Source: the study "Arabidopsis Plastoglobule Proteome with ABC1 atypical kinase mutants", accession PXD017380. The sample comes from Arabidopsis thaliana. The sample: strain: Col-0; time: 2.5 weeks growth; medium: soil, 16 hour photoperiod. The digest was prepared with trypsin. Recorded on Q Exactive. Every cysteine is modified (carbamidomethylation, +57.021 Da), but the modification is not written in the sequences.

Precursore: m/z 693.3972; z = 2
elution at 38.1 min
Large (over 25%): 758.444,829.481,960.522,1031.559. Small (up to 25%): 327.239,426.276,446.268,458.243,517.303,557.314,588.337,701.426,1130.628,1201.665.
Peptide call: LAAVAMAGLAAEGLK
Reliability: 99%
Modified residues: none
Elemental formula: C61H108N16O18S
Theoretical neutral mass: 1384.7748 Da
Mass error: +3.6 ppm
Explained intensity: 95%
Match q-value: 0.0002
Residues the ladder does not order: L1-A2, E12-K15
Peak identities:
426.276,b5
446.268,y4
517.303,y5
557.314,b6
588.337,y6
701.426,y7
758.444,y8
829.481,y9
960.522,y10
1031.559,y11
1130.628,y12
1201.665,y13